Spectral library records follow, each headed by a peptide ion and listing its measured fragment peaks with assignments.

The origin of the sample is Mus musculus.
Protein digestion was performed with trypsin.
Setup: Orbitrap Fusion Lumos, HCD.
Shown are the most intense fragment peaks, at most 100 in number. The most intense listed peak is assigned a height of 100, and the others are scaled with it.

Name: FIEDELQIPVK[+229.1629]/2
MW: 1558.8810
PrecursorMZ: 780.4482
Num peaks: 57
120.081 8 immonium F
178.199 1
197.129 2 internal PV
214.155 1 internal LQ-CO
215.139 1 internal IE-CO
217.082 1 internal ED-CO
225.124 1 internal IE-H2O
227.066 3 internal ED-H2O
230.170 7 intact tag
233.165 16 a2
242.150 5 internal LQ
243.134 3 internal IE
245.077 7 internal ED
261.160 7 b2
277.119 1
301.228 2
317.186 1
328.114 1
329.223 1
338.099 1
345.181 1
353.182 2 internal ELQ-H2O
356.109 4 internal EDE-H2O
358.161 6 internal IED
371.193 2 internal ELQ
374.120 7 internal EDE
376.276 27 y1
389.219 1
390.203 3 b3
392.146 2
423.188 2
441.199 2
469.193 3
475.345 6 y2
485.329 2
486.220 2 internal DELQ
487.204 4 internal IEDE
503.178 1
505.230 5 b4
521.189 2
554.387 2 y3-H2O
571.395 2
572.398 100 y3
588.267 1
589.251 1
606.278 2 a5
615.264 1
616.262 2 b5-H2O
634.272 4 b5
685.482 17 y4
702.335 1
719.362 1 a6
747.357 2 b6
795.529 1
796.513 4 y5-NH3
813.540 5 y5
926.624 4 y6
Probability correct: 99%

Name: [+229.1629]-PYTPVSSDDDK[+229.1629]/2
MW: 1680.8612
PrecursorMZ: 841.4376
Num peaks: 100
121.282 3
136.075 2 immonium Y
138.055 6
168.065 2
169.134 4 internal PV-CO
173.150 6
175.119 3
176.160 3
178.199 16
178.205 24
186.153 5
188.160 3
197.129 2 internal PV
204.087 3
205.454 2
227.103 2
229.167 2
230.161 3
230.170 100 intact tag
230.179 2
301.244 3
313.244 2
329.239 14
376.276 54 y1
414.328 3
442.323 14
455.214 2
462.292 28 a2
490.286 43 b2
491.303 30 y2
519.314 2
547.308 11
553.346 3
563.339 23 a3
573.324 6 b3-H2O
575.372 2
591.334 51 b3
601.247 2 internal PVSSDD
606.330 23 y3
626.384 2
641.426 3
644.359 2
669.422 8
670.376 2 b4-H2O
716.272 2
721.356 9 y4
737.131 2
759.460 5 a5
784.447 2
787.455 11 b5
808.389 9 y5
813.474 9
819.425 9
832.433 10 parent-H2O++
862.379 3
874.487 7 b6
877.409 3 y6-H2O
895.420 26 y6
901.508 2
903.954 2
933.413 2
934.419 4
937.422 3
961.518 2 b7
994.486 6 y7
1011.332 2
1032.524 2
1052.532 3
1060.516 2
1073.531 8 y8-H2O
1076.546 11 b8
1091.541 81 y8
1119.576 2
1148.479 3
1148.563 7
1152.487 2
1174.575 3 y9-H2O
1191.572 12 b9
1192.586 15 y9
1193.608 4
1288.587 2 b10-H2O
1298.588 2
1306.599 18 b10
1323.614 2
1324.609 6
1334.095 2
1355.656 5 y10
1373.617 2
1434.690 3
1452.703 16
1469.112 2
1483.727 2
1505.725 4
1506.723 7
1508.742 4
1509.731 7
1523.739 12
1524.740 17
1526.751 15
1527.749 25
Probability correct: 99%